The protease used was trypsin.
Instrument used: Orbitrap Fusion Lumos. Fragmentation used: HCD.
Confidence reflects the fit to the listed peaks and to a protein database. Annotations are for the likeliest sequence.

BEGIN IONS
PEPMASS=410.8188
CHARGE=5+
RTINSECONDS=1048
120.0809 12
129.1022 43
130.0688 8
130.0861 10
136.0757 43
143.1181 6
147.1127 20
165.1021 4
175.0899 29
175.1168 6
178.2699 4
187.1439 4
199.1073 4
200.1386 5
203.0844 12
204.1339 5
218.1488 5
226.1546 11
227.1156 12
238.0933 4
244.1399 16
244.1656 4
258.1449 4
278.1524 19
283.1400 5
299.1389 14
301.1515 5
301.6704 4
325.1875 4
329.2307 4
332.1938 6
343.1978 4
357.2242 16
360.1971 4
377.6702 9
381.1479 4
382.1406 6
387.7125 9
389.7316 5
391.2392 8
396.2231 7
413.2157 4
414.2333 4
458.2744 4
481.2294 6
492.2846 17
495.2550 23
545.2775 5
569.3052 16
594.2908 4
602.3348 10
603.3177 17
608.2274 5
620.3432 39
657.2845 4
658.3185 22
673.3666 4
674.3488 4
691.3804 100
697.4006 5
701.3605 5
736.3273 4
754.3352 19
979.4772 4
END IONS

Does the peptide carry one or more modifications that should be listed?
No, nothing to report.

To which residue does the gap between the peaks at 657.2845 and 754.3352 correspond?
The separation is 97.0507, consistent with proline (P) at residue mass 97.0528.

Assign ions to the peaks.
147.1127: y1, 413.2157: y3, 657.2845: y5, 754.3352: y6, 377.6702: y6^2+, 979.4772: y8, 244.1399: b2, 357.2242: b3, 569.3052: b5, 697.4006: b6, 129.1022: y1-H2O, 130.0861: y1-NH3, 258.1449: y2-H2O, 130.0688: y2-NH3^2+, 736.3273: y6-H2O, 545.2775: y9-H2O^2+, 227.1156: b2-NH3, 389.7316: b7-H2O^2+, 329.2307: a3, 343.1978: int(DKV), 608.2274: int(PEDHE), 120.0809: imm. F

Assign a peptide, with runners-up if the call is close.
{"SRIPDKVFQPKPEDHEK": "99%"}
Probable co-eluting peptide: MAQTIMK/2 at m/z 411.71, with 203.0844: b2, 278.1524: y2, 391.2392: y3, 492.2846: y4, 620.3432: y5, 691.3804: y6